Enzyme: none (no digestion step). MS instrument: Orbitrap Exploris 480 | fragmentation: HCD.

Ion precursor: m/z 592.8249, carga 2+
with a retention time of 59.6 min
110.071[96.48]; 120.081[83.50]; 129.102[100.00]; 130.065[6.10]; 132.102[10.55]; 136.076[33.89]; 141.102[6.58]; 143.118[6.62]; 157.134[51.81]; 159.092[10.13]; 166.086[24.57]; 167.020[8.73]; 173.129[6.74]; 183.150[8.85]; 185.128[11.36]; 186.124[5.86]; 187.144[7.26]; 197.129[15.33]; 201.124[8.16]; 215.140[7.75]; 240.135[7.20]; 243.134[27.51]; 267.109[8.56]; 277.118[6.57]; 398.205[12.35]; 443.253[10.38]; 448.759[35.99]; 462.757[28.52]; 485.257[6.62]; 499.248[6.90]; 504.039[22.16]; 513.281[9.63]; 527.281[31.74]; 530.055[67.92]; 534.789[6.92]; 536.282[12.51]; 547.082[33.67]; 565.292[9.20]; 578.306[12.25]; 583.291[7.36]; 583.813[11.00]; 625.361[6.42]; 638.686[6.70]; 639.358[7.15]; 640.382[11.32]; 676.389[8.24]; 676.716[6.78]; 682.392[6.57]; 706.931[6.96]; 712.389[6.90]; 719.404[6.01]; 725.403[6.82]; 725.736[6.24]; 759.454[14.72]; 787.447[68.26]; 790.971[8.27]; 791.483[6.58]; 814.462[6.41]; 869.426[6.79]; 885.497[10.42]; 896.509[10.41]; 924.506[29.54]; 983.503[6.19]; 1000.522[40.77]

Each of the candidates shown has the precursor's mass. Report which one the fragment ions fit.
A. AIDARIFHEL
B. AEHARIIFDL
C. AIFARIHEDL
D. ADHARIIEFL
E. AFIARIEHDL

AIDARIFHEL (A).

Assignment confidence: 0.99
Peak identities:
- 110.071: imm H
- 120.081: imm F
- 132.102: y1
- 157.134: a2
- 185.128: b2
- 243.134: y2-H2O
- 267.109: internal-HE
- 398.205: y3
- 443.253: y7²⁺
- 462.757: b8²⁺
- 527.281: b9²⁺
- 583.813: parent-H2O²⁺
- 640.382: b6
- 759.454: a7
- 787.447: b7
- 814.462: y6
- 885.497: y7
- 896.509: a8
- 924.506: b8
- 983.503: y8-NH3
- 1000.522: y8